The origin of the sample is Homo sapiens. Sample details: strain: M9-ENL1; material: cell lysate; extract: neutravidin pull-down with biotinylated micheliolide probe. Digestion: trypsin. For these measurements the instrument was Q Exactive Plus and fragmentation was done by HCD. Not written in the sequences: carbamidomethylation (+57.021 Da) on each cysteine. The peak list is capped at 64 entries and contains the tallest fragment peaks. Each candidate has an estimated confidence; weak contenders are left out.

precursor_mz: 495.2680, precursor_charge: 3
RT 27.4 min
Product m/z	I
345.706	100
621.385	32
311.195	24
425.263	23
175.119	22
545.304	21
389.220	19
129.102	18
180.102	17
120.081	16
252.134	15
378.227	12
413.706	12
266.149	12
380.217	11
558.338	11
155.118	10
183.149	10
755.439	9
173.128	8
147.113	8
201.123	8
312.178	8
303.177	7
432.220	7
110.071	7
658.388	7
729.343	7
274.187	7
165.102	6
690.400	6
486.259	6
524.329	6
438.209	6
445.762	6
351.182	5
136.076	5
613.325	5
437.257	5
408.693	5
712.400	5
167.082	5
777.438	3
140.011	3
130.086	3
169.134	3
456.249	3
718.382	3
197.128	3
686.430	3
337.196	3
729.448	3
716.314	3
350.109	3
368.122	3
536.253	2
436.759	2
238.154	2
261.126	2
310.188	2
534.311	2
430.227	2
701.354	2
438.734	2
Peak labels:
- 175.119: y1
- 545.304: y4
- 378.227: y6 2+
- 413.706: b7 2+
- 755.439: y6
- 303.177: y2
- 432.220: y3
- 658.388: y5
Hits:
  KREDEAPILEQR [almost certain]
Mods: none
Formula: C62H106N20O22
Calculated mass: 1482.7791 Da
Precursor mass error: +2.1 ppm
Share of listed intensity explained: 16%
Bonds covered: 6 of 11
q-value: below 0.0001
From protein: Zinc finger MYM-type protein 3 (ZMYM3, Q14202)
Position in protein: 1275-1286
Species: Homo sapiens
Measured neutral mass: 1482.782 Da
Residues the ladder does not order: K1-A6